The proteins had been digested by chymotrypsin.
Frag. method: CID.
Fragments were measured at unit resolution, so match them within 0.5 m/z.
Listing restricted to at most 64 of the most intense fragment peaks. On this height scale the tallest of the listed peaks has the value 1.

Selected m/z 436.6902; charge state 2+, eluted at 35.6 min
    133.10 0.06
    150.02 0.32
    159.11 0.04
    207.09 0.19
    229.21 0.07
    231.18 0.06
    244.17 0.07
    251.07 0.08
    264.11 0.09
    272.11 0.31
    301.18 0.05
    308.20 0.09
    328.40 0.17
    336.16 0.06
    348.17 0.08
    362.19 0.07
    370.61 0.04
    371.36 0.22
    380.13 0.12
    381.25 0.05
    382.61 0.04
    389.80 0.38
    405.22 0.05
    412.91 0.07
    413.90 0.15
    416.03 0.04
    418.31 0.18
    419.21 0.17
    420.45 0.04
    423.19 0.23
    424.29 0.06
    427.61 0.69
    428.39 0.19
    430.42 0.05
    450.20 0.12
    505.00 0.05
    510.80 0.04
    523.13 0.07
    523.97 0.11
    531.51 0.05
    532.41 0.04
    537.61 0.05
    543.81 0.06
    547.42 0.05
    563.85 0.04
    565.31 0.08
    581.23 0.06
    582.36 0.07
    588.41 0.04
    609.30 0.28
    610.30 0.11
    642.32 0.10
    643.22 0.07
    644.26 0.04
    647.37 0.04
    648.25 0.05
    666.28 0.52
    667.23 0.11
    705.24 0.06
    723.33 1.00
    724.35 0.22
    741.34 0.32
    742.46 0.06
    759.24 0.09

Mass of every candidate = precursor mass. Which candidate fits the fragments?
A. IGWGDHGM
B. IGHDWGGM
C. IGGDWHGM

It's B: IGHDWGGM.

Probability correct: 0.99
Fragment assignments:
- 150.02: y1
- 207.09: y2
- 264.11: y3
- 450.20: y4
- 565.31: y5
- 759.24: y7
- 380.13: y7 2+
- 308.20: b3
- 423.19: b4
- 609.30: b5
- 666.28: b6
- 723.33: b7
- 405.22: b4-H2O
- 648.25: b6-H2O
- 705.24: b7-H2O
- 427.61: parent-H2O 2+
- 159.11: imm(W)
- 424.29: b4 isotope
- 610.30: b5 isotope
- 667.23: b6 isotope
- 724.35: b7 isotope